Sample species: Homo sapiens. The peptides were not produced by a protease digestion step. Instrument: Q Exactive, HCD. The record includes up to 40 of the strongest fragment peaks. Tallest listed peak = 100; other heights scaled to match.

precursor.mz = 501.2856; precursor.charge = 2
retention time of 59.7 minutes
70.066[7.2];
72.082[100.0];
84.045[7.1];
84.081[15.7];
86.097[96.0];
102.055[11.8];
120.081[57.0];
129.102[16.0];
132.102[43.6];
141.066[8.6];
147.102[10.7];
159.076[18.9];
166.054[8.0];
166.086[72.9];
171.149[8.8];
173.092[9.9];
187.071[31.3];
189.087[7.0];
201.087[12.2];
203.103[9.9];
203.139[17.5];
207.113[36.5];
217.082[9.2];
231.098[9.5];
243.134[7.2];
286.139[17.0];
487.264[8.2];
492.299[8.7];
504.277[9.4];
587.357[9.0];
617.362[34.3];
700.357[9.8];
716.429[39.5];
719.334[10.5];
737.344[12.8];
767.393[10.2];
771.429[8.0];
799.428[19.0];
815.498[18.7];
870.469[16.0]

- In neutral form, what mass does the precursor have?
  Mass (neutral) 1000.557 Da, computed as (m/z − 1.00728) × 2.

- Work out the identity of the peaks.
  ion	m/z
immonium V	72.082
immonium L/I	86.097
y1	132.102
y6	716.429
y5	617.362
b2	187.071
a2	159.076
y7	815.498
b3	286.139
b8	870.469
immonium E	102.055
y4	504.277
int. DT	217.082
immonium E-H2O	84.045
int. DT-CO	189.087

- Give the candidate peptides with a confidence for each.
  {"GEVVIRDTL": "confident"}

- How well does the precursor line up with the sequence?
  The computed m/z is 501.2849; the error is therefore +1.3 ppm.